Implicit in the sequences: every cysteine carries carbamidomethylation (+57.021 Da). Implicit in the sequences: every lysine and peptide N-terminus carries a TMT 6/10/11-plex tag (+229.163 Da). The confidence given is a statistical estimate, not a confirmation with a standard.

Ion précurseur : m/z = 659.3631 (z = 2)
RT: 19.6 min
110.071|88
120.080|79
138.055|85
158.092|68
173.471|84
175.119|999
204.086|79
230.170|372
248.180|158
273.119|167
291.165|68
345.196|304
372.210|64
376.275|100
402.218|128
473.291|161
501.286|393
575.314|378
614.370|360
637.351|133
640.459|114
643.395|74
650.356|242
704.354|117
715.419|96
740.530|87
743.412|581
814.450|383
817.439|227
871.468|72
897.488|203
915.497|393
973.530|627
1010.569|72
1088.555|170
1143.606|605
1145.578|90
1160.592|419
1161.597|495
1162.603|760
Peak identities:
175.119	y1
973.530	y9
1143.606	b9
743.412	b5
501.286	b3
915.497	b7
814.450	b6
575.314	y5
230.170	intact tag
614.370	b4
345.196	b1
650.356	prec-H2O²⁺
817.439	y7
897.488	b7-H2O
273.119	y2-NH3
473.291	a3
402.218	b2
704.354	y6
715.419	a5
1010.569	b8-H2O
158.092	y1-NH3
Leading candidate: DGVIEATIDR
Assignment confidence: very high, 99%
Molecular formula: C53[13C]4H97N14[15N]O20 | Monoisotopic mass: 1316.7139 Da | Bond coverage: 8 of 9 | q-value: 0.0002 | Protein: 26S proteasome regulatory subunit-like protein (CTHT_0016490, G0S2A0) | Position in protein: 479-488 | Organism: Chaetomium thermophilum | Stretches of unproven order: I8-D9

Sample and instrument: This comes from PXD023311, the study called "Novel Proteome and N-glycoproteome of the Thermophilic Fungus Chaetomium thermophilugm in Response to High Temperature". This one is from Thermochaetoides thermophila. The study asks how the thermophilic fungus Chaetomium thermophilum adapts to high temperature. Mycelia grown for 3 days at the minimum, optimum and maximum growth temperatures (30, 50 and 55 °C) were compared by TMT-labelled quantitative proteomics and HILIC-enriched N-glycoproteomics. The sample: strain: CGMCC 3.17990; material: mycelium; medium: CCM medium; time: 3 days growth; temperature: 30, 50 and 55 °C mixed in one TMT set; fraction: 3. Protease for the digest: trypsin. Instrument = Q Exactive Plus; fragmentation = HCD.